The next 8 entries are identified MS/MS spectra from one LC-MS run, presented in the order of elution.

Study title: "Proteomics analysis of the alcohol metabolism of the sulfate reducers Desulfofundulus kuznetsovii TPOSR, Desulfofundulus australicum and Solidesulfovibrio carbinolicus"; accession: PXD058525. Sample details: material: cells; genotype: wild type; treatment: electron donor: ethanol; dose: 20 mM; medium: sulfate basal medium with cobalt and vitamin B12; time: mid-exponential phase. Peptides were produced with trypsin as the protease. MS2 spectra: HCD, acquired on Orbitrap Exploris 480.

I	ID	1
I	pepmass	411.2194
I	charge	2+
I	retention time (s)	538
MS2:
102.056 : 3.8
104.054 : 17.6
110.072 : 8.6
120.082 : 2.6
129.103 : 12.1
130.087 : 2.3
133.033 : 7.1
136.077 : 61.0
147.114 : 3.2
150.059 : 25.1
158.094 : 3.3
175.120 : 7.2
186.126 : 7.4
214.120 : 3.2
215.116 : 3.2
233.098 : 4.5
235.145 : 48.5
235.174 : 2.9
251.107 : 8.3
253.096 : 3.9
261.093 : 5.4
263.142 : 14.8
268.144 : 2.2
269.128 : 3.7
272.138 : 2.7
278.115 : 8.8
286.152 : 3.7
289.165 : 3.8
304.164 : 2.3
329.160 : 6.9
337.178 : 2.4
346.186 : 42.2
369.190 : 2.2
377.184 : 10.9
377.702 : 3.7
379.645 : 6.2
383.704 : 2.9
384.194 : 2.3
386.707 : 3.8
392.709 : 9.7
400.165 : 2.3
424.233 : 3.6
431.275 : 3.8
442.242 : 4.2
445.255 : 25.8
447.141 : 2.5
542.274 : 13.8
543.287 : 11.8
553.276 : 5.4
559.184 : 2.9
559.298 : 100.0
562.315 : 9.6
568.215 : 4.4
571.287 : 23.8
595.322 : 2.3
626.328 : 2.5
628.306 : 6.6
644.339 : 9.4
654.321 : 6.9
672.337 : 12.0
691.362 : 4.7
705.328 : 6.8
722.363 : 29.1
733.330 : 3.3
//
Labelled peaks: y1 +R 175.120, y3 +GG 289.165, y4 +G 346.186, y5 +V 445.255, y6 +N 559.298, y7 +Y 722.363, b2 +VY 263.142, b3 +N 377.184, y1-17 158.094, y2-17 215.116, y3-17 272.138, y4-17 329.160, y6-17 542.274, a2 235.145, internal NV-28 186.126, internal NV 214.120, internal YN 278.115, immonium Y 136.077
Possible sequences:
- VYNVGGGR, 0.99

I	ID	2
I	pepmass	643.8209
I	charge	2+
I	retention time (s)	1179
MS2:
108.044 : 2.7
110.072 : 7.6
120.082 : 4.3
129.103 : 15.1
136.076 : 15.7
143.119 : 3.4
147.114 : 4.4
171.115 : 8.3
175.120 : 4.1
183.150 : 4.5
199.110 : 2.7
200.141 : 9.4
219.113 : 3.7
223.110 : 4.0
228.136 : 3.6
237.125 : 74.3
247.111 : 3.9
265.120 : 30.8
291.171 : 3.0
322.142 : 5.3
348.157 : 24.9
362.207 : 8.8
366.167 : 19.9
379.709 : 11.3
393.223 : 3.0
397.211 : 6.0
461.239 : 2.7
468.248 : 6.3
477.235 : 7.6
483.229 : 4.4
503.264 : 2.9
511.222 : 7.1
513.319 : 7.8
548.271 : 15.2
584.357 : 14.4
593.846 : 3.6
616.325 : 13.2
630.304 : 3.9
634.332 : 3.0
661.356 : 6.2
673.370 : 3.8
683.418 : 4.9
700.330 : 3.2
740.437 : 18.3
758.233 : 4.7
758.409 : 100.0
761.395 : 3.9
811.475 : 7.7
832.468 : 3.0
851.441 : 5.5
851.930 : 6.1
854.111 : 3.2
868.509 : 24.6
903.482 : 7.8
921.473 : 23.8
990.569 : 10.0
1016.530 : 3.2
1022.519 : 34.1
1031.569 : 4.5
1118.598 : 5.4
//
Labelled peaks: y1 +K 147.114, y3 +SG 291.171, y4 +A 362.207, y5 +D 477.235, y6 +A 548.271, y7 +I 661.356, y8 +P 758.409, y8^2 379.709, y9 +Y 921.473, y9^2 461.239, y10 +T 1022.519, b2 +TY 265.120, b3 +T 366.167, y1-18 129.103, b2-18 247.111, b3-18 348.157, b4-18 511.222, a2 237.125, internal PIAD 397.211, internal PIADA 468.248, immonium Y 136.076
Possible sequences:
- TYTYPIADASGK, 0.99

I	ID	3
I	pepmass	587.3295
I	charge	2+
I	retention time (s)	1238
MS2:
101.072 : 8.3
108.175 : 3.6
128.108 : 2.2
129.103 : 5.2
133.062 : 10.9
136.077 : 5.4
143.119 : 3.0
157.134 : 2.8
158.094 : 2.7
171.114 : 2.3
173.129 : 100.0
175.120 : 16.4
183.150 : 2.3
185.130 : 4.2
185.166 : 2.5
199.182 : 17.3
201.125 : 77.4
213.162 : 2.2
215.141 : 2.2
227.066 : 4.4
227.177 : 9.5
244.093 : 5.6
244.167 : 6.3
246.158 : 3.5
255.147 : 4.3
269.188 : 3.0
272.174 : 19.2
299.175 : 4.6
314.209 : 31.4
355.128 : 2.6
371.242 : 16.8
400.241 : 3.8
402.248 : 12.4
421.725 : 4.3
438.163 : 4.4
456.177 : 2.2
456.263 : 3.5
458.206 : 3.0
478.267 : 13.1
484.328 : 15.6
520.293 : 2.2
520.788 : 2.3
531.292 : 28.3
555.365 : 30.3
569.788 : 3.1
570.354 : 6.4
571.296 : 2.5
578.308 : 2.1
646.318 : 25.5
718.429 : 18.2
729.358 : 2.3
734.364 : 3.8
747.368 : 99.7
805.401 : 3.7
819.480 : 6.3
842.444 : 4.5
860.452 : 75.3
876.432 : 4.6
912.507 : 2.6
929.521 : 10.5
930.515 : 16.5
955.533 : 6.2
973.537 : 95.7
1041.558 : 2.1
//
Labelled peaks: y1 +R 175.120, y2 +A 246.158, y4 +GV 402.248, y5 +E 531.292, y6 +D 646.318, y7 +T 747.368, y8 +L 860.452, y9 +L 973.537, b2 +TV 201.125, b3 +L 314.209, y1-17 158.094, y7-18 729.358, y8-18 842.444, y8-18^2 421.725, y9-18 955.533, y9-18^2 478.267, a2 173.129, internal VA-28 143.119, internal VA 171.114, internal VL-28 185.166, internal LL-28 199.182, internal VL 213.162, internal LT 215.141, internal LL 227.177
Possible sequences:
- TVLLTDEGVAR, 0.99

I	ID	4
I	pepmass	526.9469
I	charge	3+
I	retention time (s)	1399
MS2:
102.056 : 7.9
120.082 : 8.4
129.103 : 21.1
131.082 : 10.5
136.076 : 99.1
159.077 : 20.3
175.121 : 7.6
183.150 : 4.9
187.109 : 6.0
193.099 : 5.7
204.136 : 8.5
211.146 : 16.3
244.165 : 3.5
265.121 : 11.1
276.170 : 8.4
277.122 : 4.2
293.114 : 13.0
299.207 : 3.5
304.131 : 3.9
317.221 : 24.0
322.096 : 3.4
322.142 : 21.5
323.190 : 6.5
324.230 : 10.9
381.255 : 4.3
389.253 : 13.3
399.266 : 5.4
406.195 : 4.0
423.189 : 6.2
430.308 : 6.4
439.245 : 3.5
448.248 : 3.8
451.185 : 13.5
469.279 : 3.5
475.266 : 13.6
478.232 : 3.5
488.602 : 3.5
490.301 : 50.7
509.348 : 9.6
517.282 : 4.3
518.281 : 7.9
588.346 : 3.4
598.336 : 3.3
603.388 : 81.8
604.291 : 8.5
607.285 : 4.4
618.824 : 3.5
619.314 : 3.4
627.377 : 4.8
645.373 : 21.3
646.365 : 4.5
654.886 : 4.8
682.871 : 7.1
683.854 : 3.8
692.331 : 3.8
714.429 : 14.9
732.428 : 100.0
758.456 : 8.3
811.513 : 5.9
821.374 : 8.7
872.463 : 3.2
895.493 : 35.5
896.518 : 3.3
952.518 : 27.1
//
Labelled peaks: y4 475.266, y5 +L 588.346, y6 +G 645.373, y6^2 323.190, y7 +L 758.456, y11^2 618.824, y12^2 +K 682.871, y13^3 +V 488.602, b6 692.331, b7 +E 821.374, y1-18 129.103, a2 187.109, immonium E 102.056, immonium F 120.082
Possible sequences:
- DVKSDFELGLGDRK, 0.90
Probable co-eluting peptide: TGYELTLTR [z=2] - b2 159.077, y1 175.121, y2 276.170, b3 322.142, y3 389.253, b4 451.185, y4 490.301, y5 603.388, y6 732.428, y7 895.493, y8 952.518

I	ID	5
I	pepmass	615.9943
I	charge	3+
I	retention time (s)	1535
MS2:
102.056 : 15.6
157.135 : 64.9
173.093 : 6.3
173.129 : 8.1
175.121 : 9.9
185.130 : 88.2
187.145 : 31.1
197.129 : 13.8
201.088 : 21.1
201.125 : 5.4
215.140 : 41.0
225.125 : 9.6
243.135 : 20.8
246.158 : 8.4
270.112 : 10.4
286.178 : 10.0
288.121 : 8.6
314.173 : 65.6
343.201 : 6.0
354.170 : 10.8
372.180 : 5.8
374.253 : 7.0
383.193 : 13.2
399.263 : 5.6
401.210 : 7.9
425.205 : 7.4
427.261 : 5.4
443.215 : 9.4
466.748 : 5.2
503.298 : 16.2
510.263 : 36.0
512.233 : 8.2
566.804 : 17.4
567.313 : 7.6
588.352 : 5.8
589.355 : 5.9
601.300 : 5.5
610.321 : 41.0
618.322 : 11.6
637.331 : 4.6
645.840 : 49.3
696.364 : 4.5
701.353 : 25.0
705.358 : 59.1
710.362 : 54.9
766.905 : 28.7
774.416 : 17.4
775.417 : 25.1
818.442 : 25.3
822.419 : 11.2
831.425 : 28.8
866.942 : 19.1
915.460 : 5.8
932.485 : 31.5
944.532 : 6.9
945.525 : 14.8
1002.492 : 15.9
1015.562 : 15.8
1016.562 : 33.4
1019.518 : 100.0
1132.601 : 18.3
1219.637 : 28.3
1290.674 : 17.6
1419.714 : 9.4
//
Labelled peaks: y1 +R 175.121, y2 +A 246.158, y3 +K 374.253, y4 +E 503.298, y5 +D 618.322, y6 +S 705.358, y7 +L 818.442, y8 +N 932.485, y8^2 466.748, y9 +S 1019.518, y9^2 510.263, y10 +I 1132.601, y10^2 566.804, y11 +S 1219.637, y11^2 610.321, y12 +A 1290.674, y12^2 645.840, y13 +E 1419.714, y13^2 710.362, y14^2 +I 766.905, y15^2 +E 831.425, y16^2 +A 866.942, b2 +LA 185.130, b3 +E 314.173, b4 +I 427.261, y5-17 601.300, y7-17^2 401.210, y8-17 915.460, y9-17 1002.492, y12-17^2 637.331, y13-18^2 701.353, y15-18^2 822.419, b7-18 696.364, a2 157.135, a3 286.178, a4 399.263, internal AE-28 173.093, internal SI-28 173.129, internal AE 201.088, internal SI 201.125, internal EI-18 225.125, internal EI 243.135, internal EAS-18 270.112, internal EAS 288.121, internal EIE-18 354.170, internal EIE 372.180, internal AEIE 443.215, immonium E 102.056
Possible sequences:
- LAEIEASISNLSDEKAR, 0.99
Probable co-eluting peptide: TIAGLGEAAALSR [z=2] - b2 215.140, b4 343.201, y6 588.352, y8 774.416, y11 1015.562

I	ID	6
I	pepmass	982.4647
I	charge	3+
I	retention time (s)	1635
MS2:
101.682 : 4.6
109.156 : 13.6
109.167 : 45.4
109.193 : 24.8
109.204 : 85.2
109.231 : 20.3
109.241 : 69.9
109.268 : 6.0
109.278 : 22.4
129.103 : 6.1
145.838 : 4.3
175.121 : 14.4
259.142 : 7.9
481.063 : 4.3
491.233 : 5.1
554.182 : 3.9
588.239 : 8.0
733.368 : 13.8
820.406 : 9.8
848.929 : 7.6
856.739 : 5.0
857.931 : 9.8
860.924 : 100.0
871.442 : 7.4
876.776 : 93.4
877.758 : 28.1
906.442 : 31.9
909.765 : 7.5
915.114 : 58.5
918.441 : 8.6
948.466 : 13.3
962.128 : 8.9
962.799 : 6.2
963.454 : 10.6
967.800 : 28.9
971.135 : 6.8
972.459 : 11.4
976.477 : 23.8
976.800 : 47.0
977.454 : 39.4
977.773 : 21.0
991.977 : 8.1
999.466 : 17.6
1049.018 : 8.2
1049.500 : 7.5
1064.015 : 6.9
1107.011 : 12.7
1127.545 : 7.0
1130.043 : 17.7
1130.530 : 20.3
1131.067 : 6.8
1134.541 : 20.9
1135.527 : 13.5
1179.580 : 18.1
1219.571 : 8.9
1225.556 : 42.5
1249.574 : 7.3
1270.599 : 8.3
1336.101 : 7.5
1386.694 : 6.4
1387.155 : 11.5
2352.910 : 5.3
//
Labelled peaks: y1 +R 175.121, y7 733.368, y8 +S 820.406, y9 +Q 948.466, y11 +GE 1134.541, y12 +D 1249.574, y16^2 860.924, y17^2 +D 918.441, y18^2 +F 991.977, y20^2 +YI 1130.043, y21^2 +V 1179.580, y23^3 +NR 876.776, y24^3 +D 915.114, b5 588.239, b8 +VYI 963.454, b10 +FD 1225.556, b14^2 848.929, b15^2 +D 906.442, b17^2 +GE 999.466, b19^2 +QS 1107.011, b22^2 +PGA 1219.571, y2-17 259.142, y4-17 491.233, p-18^3 976.477, p-17^3 976.800
Possible sequences:
- SDDNRVYIFDTTLRDGEQSPGATMTR, 0.90

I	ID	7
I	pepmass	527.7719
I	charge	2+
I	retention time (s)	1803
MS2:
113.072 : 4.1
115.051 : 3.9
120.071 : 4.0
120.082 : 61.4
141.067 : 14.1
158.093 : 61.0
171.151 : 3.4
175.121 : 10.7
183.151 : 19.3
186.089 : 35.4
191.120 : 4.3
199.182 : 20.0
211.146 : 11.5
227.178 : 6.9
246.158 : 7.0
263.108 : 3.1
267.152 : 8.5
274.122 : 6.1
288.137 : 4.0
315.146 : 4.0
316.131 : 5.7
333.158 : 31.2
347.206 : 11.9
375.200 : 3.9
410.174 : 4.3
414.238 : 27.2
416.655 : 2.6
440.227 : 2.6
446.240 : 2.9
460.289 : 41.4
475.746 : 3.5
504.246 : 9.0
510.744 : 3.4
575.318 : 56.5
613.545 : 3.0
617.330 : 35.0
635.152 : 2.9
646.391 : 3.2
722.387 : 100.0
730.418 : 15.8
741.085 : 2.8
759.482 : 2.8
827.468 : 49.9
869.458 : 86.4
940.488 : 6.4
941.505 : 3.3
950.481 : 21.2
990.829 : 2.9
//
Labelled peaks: y1 +R 175.121, y2 +A 246.158, y3 +T 347.206, y4 +I 460.289, y5 +D 575.318, y6 +F 722.387, y7 +F 869.458, y8 +A 940.488, b2 +NA 186.089, b3 +F 333.158, b3-18 315.146, b3-17 316.131, a2 158.093, internal FFD 410.174, immonium F 120.082
Possible sequences:
- NAFFDITAR, 0.99
Probable co-eluting peptide: IIPLLEEAR [z=2] - b2 227.178, y3 375.200, y4 504.246, y5 617.330, y6 730.418, y7 827.468

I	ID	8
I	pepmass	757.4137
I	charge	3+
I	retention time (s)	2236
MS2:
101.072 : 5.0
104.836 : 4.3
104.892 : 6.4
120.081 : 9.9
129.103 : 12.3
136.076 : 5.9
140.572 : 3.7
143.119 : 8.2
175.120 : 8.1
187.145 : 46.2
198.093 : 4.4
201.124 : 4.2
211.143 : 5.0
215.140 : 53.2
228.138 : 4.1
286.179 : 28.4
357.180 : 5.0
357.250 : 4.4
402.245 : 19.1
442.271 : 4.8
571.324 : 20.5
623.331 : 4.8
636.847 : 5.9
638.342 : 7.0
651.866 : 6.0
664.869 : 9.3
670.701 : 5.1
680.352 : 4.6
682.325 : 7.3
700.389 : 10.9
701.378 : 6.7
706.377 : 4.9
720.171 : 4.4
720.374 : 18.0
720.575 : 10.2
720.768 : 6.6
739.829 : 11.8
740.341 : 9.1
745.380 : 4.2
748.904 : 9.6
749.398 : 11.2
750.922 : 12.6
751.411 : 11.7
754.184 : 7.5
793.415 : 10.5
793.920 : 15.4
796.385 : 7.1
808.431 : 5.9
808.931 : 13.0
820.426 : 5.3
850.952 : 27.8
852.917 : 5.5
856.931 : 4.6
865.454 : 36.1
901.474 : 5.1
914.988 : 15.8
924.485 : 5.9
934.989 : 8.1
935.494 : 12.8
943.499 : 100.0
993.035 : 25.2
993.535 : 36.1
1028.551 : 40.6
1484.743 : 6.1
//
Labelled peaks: y1 +R 175.120, y4 +LGG 402.245, y9 901.474, y13^2 664.869, y14^2 +A 700.389, y15^2 +T 750.922, y16^2 +D 808.431, y17^2 +N 865.454, y18^2 +V 914.988, y19^2 +G 943.499, y20^2 +V 993.035, y21^2 +A 1028.551, b2 +TL 215.140, b3 +A 286.179, b5 +VG 442.271, b19^2 934.989, y17-17^2 856.931, b10-18 924.485, a2 187.145, p-18^3 751.411, internal AVG 228.138, internal ADLG 357.180, b19^2 iso1 935.494, y20^2 iso1 993.535
Possible sequences:
- TLAVGVNDTAGTIRAELADLGGR, 0.99